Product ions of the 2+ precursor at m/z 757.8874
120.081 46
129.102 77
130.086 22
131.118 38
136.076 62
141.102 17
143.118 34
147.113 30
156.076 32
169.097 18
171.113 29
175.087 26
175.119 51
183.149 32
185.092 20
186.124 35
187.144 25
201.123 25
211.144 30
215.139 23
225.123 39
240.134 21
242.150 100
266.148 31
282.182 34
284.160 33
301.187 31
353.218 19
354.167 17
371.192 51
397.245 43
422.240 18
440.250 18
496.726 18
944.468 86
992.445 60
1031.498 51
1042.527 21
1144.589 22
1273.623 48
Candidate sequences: {"LQELSPTEEEALR": 0.90}
Modified residues: none
Elemental formula: C64H107N17O25
Theoretical neutral mass: 1513.7624 Da
Error: -1.4 ppm
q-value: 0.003
Protein: 4-hydroxy-2-oxoglutarate aldolase, mitochondrial (Hoga1, Q9DCU9)
Residues: 300-312
Observed mass: 1513.760 Da
Specificity: one end was not made by the enzyme
Marked peaks:
120.081 46 unassigned
129.102 77 unassigned
130.086 22 unassigned
131.118 38 unassigned
136.076 62 unassigned
141.102 17 unassigned
143.118 34 unassigned
147.113 30 unassigned
156.076 32 unassigned
169.097 18 unassigned
171.113 29 unassigned
175.087 26 unassigned
175.119 51 y1
183.149 32 unassigned
185.092 20 unassigned
186.124 35 unassigned
187.144 25 unassigned
201.123 25 unassigned
211.144 30 unassigned
215.139 23 unassigned
225.123 39 b2-NH3
240.134 21 unassigned
242.150 100 b2
266.148 31 unassigned
282.182 34 unassigned
284.160 33 unassigned
301.187 31 unassigned
353.218 19 unassigned
354.167 17 b3-NH3
371.192 51 b3
397.245 43 unassigned
422.240 18 unassigned
440.250 18 unassigned
496.726 18 unassigned
944.468 86 y8
992.445 60 unassigned
1031.498 51 y9
1042.527 21 unassigned
1144.589 22 y10
1273.623 48 y11

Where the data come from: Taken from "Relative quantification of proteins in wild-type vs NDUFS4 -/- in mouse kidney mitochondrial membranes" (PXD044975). The origin of the sample is Mus musculus. Recorded for this sample: material: kidney mitochondrial membranes; genotype: wild type; health: healthy; time: age 4-5 weeks. The protease used was trypsin. Run on Q Exactive HF, fragmented with HCD.